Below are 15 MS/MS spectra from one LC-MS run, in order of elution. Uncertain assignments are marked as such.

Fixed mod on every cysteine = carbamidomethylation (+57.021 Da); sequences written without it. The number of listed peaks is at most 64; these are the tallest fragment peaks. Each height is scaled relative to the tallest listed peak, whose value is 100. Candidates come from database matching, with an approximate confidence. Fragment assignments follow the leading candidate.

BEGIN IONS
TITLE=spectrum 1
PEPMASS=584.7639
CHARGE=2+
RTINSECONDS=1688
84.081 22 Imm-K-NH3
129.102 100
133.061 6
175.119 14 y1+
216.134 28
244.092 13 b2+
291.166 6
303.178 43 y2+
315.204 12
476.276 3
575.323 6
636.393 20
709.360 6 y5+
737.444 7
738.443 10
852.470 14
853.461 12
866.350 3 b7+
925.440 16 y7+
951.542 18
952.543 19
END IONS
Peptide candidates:
1. DQTDYKDQR, probability 99%
Molecular formula: C47H73N15O20
Calculated mass: 1167.5156 Da
Mass error: -2.0 ppm
Intensity explained: 31%
Backbone bonds with an ion: 4 of 8
Species: Pseudomonas putida
Observed mass: 1167.513 Da

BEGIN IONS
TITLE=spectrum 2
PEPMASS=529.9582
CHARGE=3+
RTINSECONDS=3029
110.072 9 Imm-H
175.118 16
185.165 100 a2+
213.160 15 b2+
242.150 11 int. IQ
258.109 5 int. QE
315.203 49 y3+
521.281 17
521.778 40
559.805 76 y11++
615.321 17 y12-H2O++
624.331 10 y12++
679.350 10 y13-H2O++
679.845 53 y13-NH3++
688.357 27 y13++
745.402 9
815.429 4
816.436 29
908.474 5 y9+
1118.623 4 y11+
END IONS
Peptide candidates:
1. VIQEPLGGAHRDPAK, probability 90%
Molecular formula: C69H114N22O21
Calculated mass: 1586.8529 Da
Mass error: -0.1 ppm
Intensity explained: 77%
Backbone bonds with an ion: 5 of 14
Species: Pseudomonas putida
Observed mass: 1586.853 Da

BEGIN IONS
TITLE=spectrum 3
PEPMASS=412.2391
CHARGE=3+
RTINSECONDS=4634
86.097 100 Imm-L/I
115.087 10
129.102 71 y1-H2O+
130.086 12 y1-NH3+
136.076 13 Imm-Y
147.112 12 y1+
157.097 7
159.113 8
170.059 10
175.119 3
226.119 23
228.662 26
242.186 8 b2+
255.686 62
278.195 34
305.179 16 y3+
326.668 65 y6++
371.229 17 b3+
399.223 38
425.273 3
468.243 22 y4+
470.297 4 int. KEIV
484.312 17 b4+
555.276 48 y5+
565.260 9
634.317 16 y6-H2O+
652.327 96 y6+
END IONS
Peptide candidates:
1. IKEIVPSYGTK, probability 99%
Molecular formula: C57H95N13O17
Calculated mass: 1233.6969 Da
Mass error: -1.1 ppm
Intensity explained: 69%
Backbone bonds with an ion: 8 of 10
Species: Pseudomonas putida
Observed mass: 1233.695 Da

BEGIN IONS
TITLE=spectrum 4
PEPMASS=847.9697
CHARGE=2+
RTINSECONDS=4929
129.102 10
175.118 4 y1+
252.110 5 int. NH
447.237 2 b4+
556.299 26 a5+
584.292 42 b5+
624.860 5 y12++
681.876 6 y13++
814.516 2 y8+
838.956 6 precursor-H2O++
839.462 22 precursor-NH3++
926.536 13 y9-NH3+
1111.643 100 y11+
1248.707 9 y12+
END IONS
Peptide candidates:
1. FGKNHPAETVIVAGVR, probability 90%
Molecular formula: C76H123N23O21
Calculated mass: 1693.9264 Da
Mass error: -0.9 ppm
Intensity explained: 96%
Backbone bonds with an ion: 5 of 15
Species: Pseudomonas putida
Observed mass: 1693.925 Da

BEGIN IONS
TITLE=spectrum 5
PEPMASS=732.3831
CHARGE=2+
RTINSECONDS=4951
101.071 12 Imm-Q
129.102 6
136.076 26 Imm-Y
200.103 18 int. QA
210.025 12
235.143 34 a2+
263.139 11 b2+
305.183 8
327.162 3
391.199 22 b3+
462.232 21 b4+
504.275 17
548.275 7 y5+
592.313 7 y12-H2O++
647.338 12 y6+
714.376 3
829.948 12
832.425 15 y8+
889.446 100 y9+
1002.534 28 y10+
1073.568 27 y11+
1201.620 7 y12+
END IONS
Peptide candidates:
1. YVQALGGQVNASTR, probability 99%
Molecular formula: C62H102N20O21
Calculated mass: 1462.7528 Da
Mass error: -0.8 ppm
Intensity explained: 85%
Backbone bonds with an ion: 7 of 13
Species: Pseudomonas putida
Observed mass: 1462.752 Da

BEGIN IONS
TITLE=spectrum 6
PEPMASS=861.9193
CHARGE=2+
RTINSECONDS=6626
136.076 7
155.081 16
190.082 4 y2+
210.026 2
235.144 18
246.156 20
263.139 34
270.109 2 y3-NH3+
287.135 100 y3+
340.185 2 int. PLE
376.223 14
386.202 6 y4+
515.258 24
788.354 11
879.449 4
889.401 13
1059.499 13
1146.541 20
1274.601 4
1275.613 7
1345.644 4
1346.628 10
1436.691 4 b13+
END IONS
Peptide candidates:
1. QQAETPQQSPLEVPGN, probability 60%
Observed mass: 1721.824 Da

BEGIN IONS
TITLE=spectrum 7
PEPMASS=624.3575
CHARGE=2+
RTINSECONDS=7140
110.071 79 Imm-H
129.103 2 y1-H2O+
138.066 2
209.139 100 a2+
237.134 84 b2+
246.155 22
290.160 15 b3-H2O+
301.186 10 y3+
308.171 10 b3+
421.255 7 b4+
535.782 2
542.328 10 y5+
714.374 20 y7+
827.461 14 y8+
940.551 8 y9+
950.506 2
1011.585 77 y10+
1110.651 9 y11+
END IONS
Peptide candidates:
1. HVALLGDLQGPK, probability 99%
Molecular formula: C56H94N16O16
Calculated mass: 1246.7034 Da
Mass error: -2.3 ppm
Intensity explained: 94%
Backbone bonds with an ion: 7 of 11
Species: Pseudomonas putida
Observed mass: 1246.700 Da

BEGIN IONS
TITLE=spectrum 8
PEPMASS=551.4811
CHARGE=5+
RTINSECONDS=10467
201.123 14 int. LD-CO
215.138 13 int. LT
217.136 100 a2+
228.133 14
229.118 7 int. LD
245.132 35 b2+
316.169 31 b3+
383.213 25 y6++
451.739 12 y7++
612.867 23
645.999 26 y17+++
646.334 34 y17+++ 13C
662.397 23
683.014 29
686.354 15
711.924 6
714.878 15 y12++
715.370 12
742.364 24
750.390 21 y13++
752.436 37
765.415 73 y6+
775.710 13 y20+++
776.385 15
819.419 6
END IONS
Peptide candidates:
1. MLALTCQALDHAGIQLDHPAWHVR, probability 90%
Molecular formula: C121H189N37O33S2
Calculated mass: 2752.3690 Da
Mass error: +0.0 ppm
Intensity explained: 67%
Backbone bonds with an ion: 8 of 23
Species: Pseudomonas putida
Observed mass: 2752.369 Da

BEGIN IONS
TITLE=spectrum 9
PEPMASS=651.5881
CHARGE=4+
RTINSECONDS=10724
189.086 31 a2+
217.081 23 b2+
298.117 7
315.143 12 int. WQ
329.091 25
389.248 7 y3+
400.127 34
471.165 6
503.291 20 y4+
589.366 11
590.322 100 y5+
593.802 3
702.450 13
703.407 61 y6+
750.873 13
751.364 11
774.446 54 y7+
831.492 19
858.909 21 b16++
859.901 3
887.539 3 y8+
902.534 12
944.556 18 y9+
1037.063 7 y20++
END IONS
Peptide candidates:
1. SEWQGALGIHTHDNLGLALSNTLR, probability 90%
Molecular formula: C113H179N35O36
Calculated mass: 2602.3252 Da
Mass error: -0.7 ppm
Intensity explained: 69%
Backbone bonds with an ion: 9 of 23
Species: Pseudomonas putida
Observed mass: 2602.323 Da

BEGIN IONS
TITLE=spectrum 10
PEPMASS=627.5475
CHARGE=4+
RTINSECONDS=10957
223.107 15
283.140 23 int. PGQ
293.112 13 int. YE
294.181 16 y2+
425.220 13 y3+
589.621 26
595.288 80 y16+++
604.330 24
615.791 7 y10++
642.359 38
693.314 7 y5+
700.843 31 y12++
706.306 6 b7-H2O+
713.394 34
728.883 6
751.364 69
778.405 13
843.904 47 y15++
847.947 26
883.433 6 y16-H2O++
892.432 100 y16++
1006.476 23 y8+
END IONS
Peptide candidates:
1. VGSSYETPGQTGLSHALEHMMFK, probability 90%
Molecular formula: C109H167N29O35S2
Calculated mass: 2506.1621 Da
Mass error: -0.5 ppm
Intensity explained: 60%
Backbone bonds with an ion: 8 of 22
Species: Pseudomonas putida
Observed mass: 2506.161 Da

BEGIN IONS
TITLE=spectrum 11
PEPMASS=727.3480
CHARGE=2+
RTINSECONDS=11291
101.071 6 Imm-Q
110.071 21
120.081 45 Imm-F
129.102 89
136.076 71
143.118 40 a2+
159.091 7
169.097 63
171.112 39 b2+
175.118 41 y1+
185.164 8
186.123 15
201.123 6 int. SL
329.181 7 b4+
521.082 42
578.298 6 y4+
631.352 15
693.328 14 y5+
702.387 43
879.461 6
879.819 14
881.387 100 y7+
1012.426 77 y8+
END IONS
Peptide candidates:
1. GLASLMGMDFQQR, probability 99%
Molecular formula: C61H100N18O19S2
Calculated mass: 1452.6854 Da
Mass error: -2.7 ppm
Intensity explained: 49%
Backbone bonds with an ion: 7 of 12
Species: Pseudomonas putida
Observed mass: 1452.681 Da

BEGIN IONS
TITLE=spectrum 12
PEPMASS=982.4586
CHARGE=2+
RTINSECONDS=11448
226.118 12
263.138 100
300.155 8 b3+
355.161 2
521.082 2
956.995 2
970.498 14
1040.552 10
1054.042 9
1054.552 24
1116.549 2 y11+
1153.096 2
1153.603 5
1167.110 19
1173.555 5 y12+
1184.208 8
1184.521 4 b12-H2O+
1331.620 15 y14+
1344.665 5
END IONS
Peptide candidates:
1. ADLFWGTGPEAGELAGNMK, probability 60%
Observed mass: 1962.903 Da

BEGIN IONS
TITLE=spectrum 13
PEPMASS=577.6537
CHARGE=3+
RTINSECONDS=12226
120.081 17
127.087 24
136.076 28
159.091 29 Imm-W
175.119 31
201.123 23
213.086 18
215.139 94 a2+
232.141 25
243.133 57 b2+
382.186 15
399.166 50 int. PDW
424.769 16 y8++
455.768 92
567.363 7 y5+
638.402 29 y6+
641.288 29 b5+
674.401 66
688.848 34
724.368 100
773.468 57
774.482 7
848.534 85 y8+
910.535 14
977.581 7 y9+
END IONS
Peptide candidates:
1. IEPDWIEPLAGHLIK, probability 90%
Molecular formula: C82H127N19O22
Calculated mass: 1729.9403 Da
Mass error: -0.6 ppm
Intensity explained: 42%
Backbone bonds with an ion: 6 of 14
Species: Pseudomonas putida
Observed mass: 1729.939 Da

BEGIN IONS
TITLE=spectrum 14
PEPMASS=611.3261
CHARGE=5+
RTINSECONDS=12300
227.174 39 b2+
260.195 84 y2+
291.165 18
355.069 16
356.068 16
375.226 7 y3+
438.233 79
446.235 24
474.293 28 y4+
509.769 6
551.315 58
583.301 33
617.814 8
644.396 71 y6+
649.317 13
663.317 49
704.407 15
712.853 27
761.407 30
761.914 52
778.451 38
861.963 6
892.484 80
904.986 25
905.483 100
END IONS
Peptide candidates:
1. LLIGEHTKEMLECDLKIEQQGLVDLK, probability 60%
Observed mass: 3051.594 Da

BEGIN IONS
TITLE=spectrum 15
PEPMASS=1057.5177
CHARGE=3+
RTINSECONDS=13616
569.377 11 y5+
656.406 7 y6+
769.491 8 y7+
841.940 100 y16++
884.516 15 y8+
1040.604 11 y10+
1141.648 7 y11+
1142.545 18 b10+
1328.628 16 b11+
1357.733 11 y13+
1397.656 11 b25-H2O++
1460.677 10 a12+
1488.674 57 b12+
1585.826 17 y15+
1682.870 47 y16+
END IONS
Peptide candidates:
1. FSRPLTGGYYWCPPMSETGVDLSPLLRA, probability 90%
Molecular formula: C144H216N36O41S2
Calculated mass: 3169.5365 Da
Mass error: -1.7 ppm
Intensity explained: 100%
Backbone bonds with an ion: 11 of 27
Species: Pseudomonas putida
Observed mass: 3169.531 Da

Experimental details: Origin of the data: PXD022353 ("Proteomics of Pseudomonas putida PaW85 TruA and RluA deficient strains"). Organism: Pseudomonas putida KT2440. Sample details: strain: PaW85 (KT2440 isogenic); material: whole cells; genotype: truA deletion; medium: M9 glucose + casamino acids; time: mid-log phase. The digesting enzyme was trypsin. The mass spectrometer was LTQ Orbitrap XL.